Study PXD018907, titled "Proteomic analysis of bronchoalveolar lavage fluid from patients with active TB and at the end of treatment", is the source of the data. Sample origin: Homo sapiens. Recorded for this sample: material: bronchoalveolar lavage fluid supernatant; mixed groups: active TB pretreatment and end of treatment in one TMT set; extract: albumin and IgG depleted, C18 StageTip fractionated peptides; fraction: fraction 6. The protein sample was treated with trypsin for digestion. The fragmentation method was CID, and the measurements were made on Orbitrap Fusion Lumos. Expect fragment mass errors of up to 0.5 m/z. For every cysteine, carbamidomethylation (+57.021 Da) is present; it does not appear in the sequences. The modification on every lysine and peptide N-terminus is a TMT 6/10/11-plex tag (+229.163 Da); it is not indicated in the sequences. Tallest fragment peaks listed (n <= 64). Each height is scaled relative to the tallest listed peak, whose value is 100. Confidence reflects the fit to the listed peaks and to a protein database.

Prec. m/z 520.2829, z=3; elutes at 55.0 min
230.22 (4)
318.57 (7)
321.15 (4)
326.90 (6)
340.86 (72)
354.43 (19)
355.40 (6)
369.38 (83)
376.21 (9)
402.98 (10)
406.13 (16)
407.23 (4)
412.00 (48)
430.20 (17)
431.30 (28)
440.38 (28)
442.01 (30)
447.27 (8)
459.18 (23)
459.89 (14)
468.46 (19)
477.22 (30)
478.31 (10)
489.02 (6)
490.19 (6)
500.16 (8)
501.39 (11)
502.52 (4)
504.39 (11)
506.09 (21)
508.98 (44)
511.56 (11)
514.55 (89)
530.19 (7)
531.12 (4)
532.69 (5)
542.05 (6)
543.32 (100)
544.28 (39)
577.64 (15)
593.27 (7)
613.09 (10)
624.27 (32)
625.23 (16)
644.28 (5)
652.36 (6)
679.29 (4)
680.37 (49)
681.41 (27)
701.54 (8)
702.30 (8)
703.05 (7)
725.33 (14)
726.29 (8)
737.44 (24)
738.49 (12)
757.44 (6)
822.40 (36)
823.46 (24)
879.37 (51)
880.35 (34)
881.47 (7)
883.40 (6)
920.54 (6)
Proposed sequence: SILHGPTFAACR
Assignment confidence: 0.99
Modified residues: only the fixed ones; Chemical formula: C66[13C]4H112N19[15N]O18S; Matched intensity: 77%; Source protein: Mucin-5B (MUC5B, Q9HC84); Location: 1086-1097; Protein's organism: Homo sapiens; Measured neutral mass: 1557.827 Da
Identified fragments:
- 340.86: b_4++
- 369.38: b_5++
- 406.13: y_3
- 407.23: y_3 isotope
- 412.00: y_7++
- 430.20: b_2
- 431.30: y_8-H2O++
- 440.38: y_8++
- 459.18: y_4-H2O or b_7-H2O++
- 468.46: b_7++
- 477.22: y_4
- 478.31: y_4 isotope
- 508.98: y_9++
- 514.55: precursor-H2O+++
- 543.32: b_3
- 544.28: b_3 isotope
- 577.64: b_9++
- 624.27: y_5
- 625.23: y_5 isotope
- 652.36: a_4
- 680.37: b_4
- 681.41: b_4 isotope
- 725.33: y_6
- 726.29: y_6 isotope
- 737.44: b_5
- 738.49: b_5 isotope
- 822.40: y_7
- 823.46: y_7 isotope
- 879.37: y_8
- 880.35: y_8 isotope